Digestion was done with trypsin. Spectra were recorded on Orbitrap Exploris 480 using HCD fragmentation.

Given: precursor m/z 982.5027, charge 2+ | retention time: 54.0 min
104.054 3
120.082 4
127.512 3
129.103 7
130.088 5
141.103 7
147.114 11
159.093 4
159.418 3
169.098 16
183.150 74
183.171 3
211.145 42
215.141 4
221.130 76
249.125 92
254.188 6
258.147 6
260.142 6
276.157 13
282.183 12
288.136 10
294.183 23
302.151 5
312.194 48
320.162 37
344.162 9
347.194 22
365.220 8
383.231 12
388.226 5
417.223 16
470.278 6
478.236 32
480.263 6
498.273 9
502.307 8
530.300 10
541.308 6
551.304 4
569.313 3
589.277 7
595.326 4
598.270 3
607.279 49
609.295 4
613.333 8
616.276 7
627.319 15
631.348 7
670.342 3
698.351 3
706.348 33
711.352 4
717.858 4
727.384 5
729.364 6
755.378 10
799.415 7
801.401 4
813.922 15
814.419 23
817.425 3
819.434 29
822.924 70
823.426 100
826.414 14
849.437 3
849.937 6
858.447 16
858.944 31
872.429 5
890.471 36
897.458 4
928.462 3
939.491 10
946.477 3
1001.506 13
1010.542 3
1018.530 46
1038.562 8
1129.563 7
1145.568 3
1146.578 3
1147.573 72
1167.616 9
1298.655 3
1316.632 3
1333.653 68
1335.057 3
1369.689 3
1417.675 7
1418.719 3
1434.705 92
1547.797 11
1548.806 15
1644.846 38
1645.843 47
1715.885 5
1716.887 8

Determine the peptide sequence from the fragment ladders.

The uncharged mass of the precursor at m/z 982.5027 (2+) is 1962.991 Da.

y ions: C-terminus first, starting mass water plus a proton (19.018):
y1 147.114: +128.096 = K
y2 276.157: +129.043 = E
y3 347.194: +71.037 = A
y4 478.236: +131.042 = M
y5 607.279: +129.043 = E
y6 706.348: +99.069 = V
y7 819.434: +113.086 = L/I
y8 890.471: +71.037 = A
y9 1018.530: +128.059 = Q
y10 1147.573: +129.043 = E
y11 1333.653: +186.080 = W
y12 1434.705: +101.052 = T
y13 1547.797: +113.092 = L/I
y14 1644.846: +97.049 = P
y15 1715.885: +71.039 = A
From the last y ion to the intact peptide (MH+): 248.11 = tentatively F + T, order unknown

b-ion ladder, read starting at the N-terminus, from a single proton (1.007):
b2 249.125: +248.118 = tentatively F + T, order unknown
b3 320.162: +71.037 = A
b5 530.300: +210.138 = tentatively L/I + P, order unknown
b6 631.348: +101.048 = T
b7 817.425: +186.077 = W
b8 946.477: +129.052 = E
b10 1145.568: +199.091 = tentatively A + Q, order unknown

So far the sequence reads <gap 248.118>APLTWEQALVEMAEK, with masses in place of the unread parts. L = Leu or Ile.

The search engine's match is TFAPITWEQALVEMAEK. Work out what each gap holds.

Gap 248.118 -> TF (248.116)
Peptide mass: 1962.976 Da (calculated).

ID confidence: 99%
What each peak is: 104.054 is immonium M; 120.082 is immonium F; 129.103 is y1-H2O; 130.088 is y1-NH3; 141.103 is int. AP-CO; 147.114 is y1; 159.093 is immonium W; 169.098 is int. AP; 183.150 is int. PI-CO; 211.145 is int. PI; 215.141 is int. IT; 221.130 is a2; 249.125 is b2; 258.147 is y2-H2O; 260.142 is int. TW-CO; 276.157 is y2; 282.183 is int. API; 288.136 is int. TW; 294.183 is int. PIT-H2O; 302.151 is b3-H2O; 312.194 is int. PIT; 320.162 is b3; 347.194 is y3; 383.231 is int. APIT; 478.236 is y4; 498.273 is int. PITW; 502.307 is a5; 530.300 is b5; 607.279 is y5; 613.333 is b6-H2O; 627.319 is int. PITWE; 631.348 is b6; 706.348 is y6; 717.858 is y12 2+; 755.378 is int. PITWEQ; 799.415 is b7-H2O; 813.922 is y14-H2O 2+; 814.419 is y14-H2O 2+ M+1; 817.425 is b7; 819.434 is y7; 822.924 is y14 2+; 823.426 is y14 2+ M+1; 849.437 is y15-H2O 2+; 849.937 is y15-NH3 2+; 858.447 is y15 2+; 858.944 is y15 2+ M+1; 890.471 is y8; 928.462 is b8-H2O; 946.477 is b8; 1001.506 is y9-NH3; 1018.530 is y9; 1129.563 is y10-H2O; 1145.568 is b10; 1146.578 is b10 M+1; 1147.573 is y10; 1316.632 is y11-NH3; 1333.653 is y11; 1417.675 is y12-NH3; 1434.705 is y12; 1547.797 is y13; 1548.806 is y13 M+1; 1644.846 is y14; 1645.843 is y14 M+1; 1715.885 is y15; 1716.887 is y15 M+1